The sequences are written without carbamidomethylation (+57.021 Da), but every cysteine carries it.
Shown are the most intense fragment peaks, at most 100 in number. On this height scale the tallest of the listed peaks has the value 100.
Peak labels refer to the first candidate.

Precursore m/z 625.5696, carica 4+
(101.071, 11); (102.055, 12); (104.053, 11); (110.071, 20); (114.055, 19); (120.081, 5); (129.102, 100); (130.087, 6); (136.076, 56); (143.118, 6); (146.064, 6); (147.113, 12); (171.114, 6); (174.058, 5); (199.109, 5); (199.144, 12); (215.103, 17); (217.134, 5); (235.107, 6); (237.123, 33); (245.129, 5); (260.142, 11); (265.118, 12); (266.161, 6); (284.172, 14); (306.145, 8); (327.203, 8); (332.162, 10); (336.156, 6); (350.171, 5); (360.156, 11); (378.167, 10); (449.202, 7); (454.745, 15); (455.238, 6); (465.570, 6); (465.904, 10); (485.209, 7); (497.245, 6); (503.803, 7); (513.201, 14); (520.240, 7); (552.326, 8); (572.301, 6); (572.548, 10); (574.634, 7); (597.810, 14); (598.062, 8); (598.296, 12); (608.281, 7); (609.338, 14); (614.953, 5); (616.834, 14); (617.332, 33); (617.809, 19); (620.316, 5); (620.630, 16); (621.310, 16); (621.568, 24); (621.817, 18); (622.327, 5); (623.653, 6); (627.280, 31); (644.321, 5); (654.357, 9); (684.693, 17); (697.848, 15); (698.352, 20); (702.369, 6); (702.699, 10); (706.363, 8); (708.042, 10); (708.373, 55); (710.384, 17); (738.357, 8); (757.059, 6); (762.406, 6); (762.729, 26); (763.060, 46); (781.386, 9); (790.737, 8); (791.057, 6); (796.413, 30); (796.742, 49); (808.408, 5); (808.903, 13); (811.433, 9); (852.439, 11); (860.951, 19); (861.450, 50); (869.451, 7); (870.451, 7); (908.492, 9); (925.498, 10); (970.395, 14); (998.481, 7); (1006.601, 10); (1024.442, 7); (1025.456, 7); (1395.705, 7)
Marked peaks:
  147.113 y1
  284.172 y2
  654.357 y5
  869.451 y7
  998.481 y8
  697.848 y12++
  465.570 y12+++
  860.951 y15++
  708.042 y19+++
  114.055 b1
  215.103 b2
  378.167 b3
  449.202 b4
  520.240 b5
  129.102 y1-H2O
  130.087 y1-NH3
  266.161 y2-H2O
  852.439 y15-NH3++
  360.156 b3-H2O
  621.817 b12-NH3++
  350.171 a3
  621.310 precursor-NH3++++
  306.145 int YAA
  327.203 int KPT
  336.156 int TYA
  101.071 Q immonium
  102.055 E immonium
  104.053 M immonium
  110.071 H immonium
  136.076 Y immonium
  465.904 y12+++ M+1
  698.352 y12++ M+1
  870.451 y7 M+1
Peptide call: (ac)-ATYAAMKPTKPGLEESQEQIHK
Match probability: 99%
Lower-ranked matches: none close
Chemical formula: C109H175N29O36S
Bonds covered: 12 of 21

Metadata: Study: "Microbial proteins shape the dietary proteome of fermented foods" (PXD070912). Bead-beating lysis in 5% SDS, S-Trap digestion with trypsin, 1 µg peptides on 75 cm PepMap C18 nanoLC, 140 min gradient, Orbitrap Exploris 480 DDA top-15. Conditions of this sample: material: tempeh; extract: SDS lysate, S-Trap tryptic peptides. Protease for the digest: trypsin. Instrument: Orbitrap Exploris 480 (fragmentation by HCD).